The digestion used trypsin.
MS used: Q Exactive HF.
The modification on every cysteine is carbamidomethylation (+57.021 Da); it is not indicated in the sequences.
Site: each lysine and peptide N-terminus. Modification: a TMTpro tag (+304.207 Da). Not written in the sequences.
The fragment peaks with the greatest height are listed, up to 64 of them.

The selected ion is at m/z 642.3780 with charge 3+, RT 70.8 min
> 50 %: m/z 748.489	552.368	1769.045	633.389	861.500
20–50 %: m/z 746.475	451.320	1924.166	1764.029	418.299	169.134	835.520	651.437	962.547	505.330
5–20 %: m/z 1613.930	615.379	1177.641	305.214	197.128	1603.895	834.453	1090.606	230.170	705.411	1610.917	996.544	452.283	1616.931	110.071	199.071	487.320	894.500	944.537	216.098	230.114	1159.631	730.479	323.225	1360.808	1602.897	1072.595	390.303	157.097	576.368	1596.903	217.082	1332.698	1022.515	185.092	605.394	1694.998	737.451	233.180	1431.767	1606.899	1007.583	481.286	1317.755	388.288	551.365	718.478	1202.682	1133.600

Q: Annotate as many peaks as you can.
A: 748.49: y4; 552.37: y2; 633.39: b3; 861.50: b5; 746.48: b4; 451.32: y1; 418.30: b1; 169.13: PV-CO internal; 835.52: y5; 651.44: y3; 962.55: b6; 505.33: b2; 615.38: b3-H2O; 1177.64: b8; 305.21: cleaved tag; 197.13: PV internal; 1090.61: b7; 199.07: DT-H2O internal; 487.32: b2-H2O; 944.54: b6-H2O; 216.10: SQ internal; 230.11: TQ internal; 1159.63: b8-H2O; 730.48: y4-H2O; 1072.60: b7-H2O; 390.30: a1; 157.10: SP-CO internal; 217.08: DT internal; 185.09: SP internal; 605.39: a3; 718.48: a4

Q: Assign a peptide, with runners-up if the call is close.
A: ISQLDTQSPVTK
Conf.: firm

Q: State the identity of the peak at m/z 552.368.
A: That peak, m/z 552.368, is y2: the last 2 residues (TK), charge 1+.

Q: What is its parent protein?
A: Pyridine nucleotide-disulfide oxidoreductase domain-containing protein 2 (Pyroxd2, Q68FT3), residues 365 to 376.

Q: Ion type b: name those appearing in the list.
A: b1, b2, b3, b4, b5, b6, b7 and b8.

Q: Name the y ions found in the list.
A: y1, y2, y3, y4 and y5.